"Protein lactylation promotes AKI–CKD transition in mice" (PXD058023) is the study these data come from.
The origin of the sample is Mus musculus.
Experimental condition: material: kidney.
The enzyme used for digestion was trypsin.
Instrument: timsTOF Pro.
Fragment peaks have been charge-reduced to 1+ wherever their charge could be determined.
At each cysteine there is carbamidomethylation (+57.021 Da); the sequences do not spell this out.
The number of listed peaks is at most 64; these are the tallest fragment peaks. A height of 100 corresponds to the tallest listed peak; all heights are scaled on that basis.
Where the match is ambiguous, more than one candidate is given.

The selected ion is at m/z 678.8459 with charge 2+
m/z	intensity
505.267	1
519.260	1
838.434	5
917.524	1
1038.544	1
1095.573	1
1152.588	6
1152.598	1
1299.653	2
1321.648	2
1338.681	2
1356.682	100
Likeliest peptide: GFGGK[+72.0211]YGIDKDK (confidence 40%) / something unlisted (confidence 60%)
Neutral mass: 1355.677 Da
Explained peaks:
505.267	1	y(4)
519.260	1	b(5)
838.434	5	y(7)
917.524	1	unassigned
1038.544	1	y(8)
1095.573	1	y(9)
1152.588	6	y(10)
1152.598	1	unassigned
1299.653	2	y(11)
1321.648	2	unassigned
1338.681	2	unassigned
1356.682	100	p